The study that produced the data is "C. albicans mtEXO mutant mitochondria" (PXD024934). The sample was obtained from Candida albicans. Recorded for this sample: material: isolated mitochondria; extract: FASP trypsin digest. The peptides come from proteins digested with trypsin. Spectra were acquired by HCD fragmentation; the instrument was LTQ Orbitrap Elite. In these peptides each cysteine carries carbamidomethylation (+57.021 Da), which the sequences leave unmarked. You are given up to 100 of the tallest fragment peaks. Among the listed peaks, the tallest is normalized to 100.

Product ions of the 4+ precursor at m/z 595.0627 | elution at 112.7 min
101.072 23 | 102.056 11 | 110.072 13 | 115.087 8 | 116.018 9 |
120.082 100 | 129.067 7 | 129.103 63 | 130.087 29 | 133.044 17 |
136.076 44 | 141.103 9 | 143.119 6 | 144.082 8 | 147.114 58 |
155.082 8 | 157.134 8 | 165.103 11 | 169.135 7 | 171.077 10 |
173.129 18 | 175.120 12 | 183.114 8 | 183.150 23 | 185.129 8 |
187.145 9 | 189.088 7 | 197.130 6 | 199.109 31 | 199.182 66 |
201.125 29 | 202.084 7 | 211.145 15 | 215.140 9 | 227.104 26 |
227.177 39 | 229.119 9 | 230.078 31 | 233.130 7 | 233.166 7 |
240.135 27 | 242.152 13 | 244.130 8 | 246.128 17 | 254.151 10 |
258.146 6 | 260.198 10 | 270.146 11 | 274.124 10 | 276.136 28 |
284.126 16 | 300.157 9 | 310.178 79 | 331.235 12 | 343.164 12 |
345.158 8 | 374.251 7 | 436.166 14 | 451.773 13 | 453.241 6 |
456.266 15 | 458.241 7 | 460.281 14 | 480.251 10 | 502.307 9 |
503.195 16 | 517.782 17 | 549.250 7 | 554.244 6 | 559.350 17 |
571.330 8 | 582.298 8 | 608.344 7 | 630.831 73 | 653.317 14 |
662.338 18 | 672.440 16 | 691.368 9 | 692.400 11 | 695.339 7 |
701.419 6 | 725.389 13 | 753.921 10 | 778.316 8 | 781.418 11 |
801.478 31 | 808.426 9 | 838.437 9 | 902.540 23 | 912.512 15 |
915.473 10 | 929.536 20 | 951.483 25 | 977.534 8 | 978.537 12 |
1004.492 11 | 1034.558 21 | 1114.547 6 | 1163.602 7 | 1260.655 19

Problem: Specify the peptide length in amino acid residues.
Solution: It contains 20 residues.

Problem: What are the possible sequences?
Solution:
1. IIFQCINDIPEGPVKVEDYK (99%)

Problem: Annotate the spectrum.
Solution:
Q immonium	101.07
E immonium	102.06
F immonium	120.08
y1-H2O	129.10
y1-NH3	130.09
C(cam) immonium	133.04
Y immonium	136.08
y1	147.11
a2	199.18
b2	227.18
internal-GPV	254.15
internal-PEG	284.13
y2	310.18
internal-IND	343.16
internal-FQC	436.17
internal-PEGPV	480.25
b4	502.31
internal-CIND	503.20
y9++	517.78
internal-IFQC	549.25
y4	554.24
y10++	582.30
internal-PEGPVK	608.34
y11++	630.83
y5	653.32
b5	662.34
y6	781.42
y8	977.53
b8	1004.49
y9	1034.56
y10	1163.60
y11	1260.66

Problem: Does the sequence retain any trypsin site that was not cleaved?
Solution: Yes: after K15 (1 in all).

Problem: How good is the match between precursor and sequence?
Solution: Theory gives m/z 595.0582; the error is then +7.6 ppm.

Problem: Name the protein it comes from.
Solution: Nuc2p (NUC2, Q5AH07), residues 358 to 377.